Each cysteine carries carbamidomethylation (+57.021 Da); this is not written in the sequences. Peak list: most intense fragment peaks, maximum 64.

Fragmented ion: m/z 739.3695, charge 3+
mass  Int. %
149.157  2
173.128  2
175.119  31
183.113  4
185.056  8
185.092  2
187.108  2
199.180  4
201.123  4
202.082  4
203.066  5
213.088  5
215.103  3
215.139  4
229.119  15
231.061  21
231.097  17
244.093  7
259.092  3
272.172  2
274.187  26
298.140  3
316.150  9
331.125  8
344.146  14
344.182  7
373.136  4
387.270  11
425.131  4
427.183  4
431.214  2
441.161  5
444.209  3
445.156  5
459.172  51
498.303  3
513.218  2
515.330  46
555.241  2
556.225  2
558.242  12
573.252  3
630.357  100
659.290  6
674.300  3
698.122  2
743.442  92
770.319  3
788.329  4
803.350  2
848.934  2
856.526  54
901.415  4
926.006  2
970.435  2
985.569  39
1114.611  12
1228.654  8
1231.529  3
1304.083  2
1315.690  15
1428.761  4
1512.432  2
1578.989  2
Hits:
- DDLDVTELSNEELLDQLVR 99%
PTMs: none | Calculated monoisotopic mass: 2215.0856 Da | Intensity explained: 91% | Cleavages seen: 17 of 18 | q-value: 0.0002 | Protein: Lamina-associated polypeptide 2, isoforms alpha/zeta (Tmpo, Q61033) | Protein's organism: Mus musculus | Residues whose order the peaks leave open: none
Ion assignments:
ion	m/z
internal-VT-28	173.13
y1	175.12
internal-VT-18	183.11
internal-DV-28	187.11
internal-VT	201.12
internal-SN	202.08
a2	203.07
internal-TE-18	213.09
internal-DV	215.10
internal-DL	229.12
b2	231.06
internal-TE	231.10
internal-NE	244.09
internal-EE	259.09
y2	274.19
a3	316.15
internal-SNE	331.13
b3	344.15
internal-TEL	344.18
internal-NEE	373.14
y3	387.27
internal-TELS	431.21
b4-18	441.16
internal-ELSN	444.21
b4	459.17
y4-17	498.30
y4	515.33
b5	558.24
y5	630.36
b6	659.29
y6	743.44
b7-18	770.32
b7	788.33
y7	856.53
b8	901.42
b9-18	970.44
y8	985.57
y9	1114.61
y10	1228.65
b11	1231.53
y11	1315.69
y12	1428.76

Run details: Sample: Mus musculus. Recorded for this sample: material: RNA pull-down eluate from differentiated neuronal cell lysate; extract: desthiobiotinylated RNA affinity purification. Cleavage enzyme: trypsin. Acquired on Q Exactive HF. Fragment peaks have been charge-reduced to 1+ wherever their charge could be determined.